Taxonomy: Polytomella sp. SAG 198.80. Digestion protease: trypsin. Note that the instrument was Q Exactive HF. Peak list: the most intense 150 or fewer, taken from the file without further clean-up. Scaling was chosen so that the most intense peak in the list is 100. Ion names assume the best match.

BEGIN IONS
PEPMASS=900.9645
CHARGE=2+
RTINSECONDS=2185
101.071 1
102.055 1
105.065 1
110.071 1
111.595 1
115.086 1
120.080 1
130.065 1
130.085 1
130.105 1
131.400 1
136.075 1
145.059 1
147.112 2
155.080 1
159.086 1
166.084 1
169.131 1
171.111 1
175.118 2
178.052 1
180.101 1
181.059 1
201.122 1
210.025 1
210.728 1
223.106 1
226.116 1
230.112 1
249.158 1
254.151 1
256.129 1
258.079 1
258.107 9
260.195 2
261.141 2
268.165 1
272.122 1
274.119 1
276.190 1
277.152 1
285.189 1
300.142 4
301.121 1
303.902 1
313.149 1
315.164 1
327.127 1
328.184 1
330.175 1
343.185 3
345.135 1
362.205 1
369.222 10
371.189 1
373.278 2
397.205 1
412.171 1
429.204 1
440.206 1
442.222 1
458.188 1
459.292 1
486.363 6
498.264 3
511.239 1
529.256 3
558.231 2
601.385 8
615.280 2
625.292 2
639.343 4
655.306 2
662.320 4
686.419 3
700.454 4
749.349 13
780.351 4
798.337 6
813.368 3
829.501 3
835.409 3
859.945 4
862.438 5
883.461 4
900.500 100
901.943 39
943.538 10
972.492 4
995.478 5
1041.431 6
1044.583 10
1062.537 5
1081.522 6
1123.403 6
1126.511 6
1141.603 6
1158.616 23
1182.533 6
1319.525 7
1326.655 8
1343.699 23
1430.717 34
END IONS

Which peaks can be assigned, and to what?
101.07 a2, 102.06 immonium E, 130.09 y1-NH3, 147.11 y1, 230.11 a3, 258.11 b3, 260.20 y2, 327.13 internal-TNE-H2O, 328.18 internal-VDL, 345.14 internal-TNE, 371.19 b4, 373.28 y3, 440.21 b5-H2O, 486.36 y4, 601.39 y5, 625.29 b7-H2O, 700.45 y6, 829.50 y7, 943.54 y8, 1044.58 y9, 1141.60 y10-NH3, 1158.62 y10, 1182.53 b12-H2O, 1343.70 y12, 1430.72 y13

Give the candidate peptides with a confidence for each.
AGELSGQNTNEVDLLLK, probability 0.99

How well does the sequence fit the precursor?
The calculated m/z comes out at 900.9705, for an error of -6.7 ppm.